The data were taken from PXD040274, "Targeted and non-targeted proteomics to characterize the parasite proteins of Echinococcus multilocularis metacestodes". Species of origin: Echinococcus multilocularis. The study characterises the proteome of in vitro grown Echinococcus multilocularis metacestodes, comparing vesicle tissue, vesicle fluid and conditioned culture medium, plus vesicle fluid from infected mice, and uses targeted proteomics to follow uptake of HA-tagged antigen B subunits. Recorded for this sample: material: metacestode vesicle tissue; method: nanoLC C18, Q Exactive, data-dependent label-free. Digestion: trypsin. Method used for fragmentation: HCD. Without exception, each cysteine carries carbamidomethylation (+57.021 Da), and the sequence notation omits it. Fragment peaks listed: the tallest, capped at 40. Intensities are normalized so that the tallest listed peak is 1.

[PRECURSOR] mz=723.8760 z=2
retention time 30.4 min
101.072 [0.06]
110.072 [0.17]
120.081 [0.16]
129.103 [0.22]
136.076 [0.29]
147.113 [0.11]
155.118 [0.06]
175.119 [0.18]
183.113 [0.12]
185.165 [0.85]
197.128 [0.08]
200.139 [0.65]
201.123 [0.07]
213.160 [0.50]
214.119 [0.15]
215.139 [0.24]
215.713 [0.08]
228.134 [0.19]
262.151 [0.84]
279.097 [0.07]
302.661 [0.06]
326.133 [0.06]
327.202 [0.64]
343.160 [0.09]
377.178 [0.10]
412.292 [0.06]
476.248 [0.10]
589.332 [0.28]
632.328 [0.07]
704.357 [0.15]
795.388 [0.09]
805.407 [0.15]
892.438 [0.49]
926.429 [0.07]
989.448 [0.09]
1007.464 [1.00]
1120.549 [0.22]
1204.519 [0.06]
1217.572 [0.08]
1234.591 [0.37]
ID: LVNIDSTDIVDSR (confidence 0.99)
Precursor error: +0.9 ppm; Source protein: Filamin (EmuJ_000859700, A0A068YFL8); Taxon: Echinococcus multilocularis; Measured neutral mass: 1445.737 Da
Ion assignments:
mz,ion
175.119,y1+
262.151,y2+
377.178,y3+
476.248,y4+
589.332,y5+
704.357,y6+
805.407,y7+
892.438,y8+
1007.464,y9+
1120.549,y10+
1234.591,y11+
213.160,b2+
327.202,b3+
989.448,y9-H2O+
1217.572,y11-NH3+
185.165,a2+
200.139,internal NI-CO
214.119,internal VN
228.134,internal NI
343.160,internal NID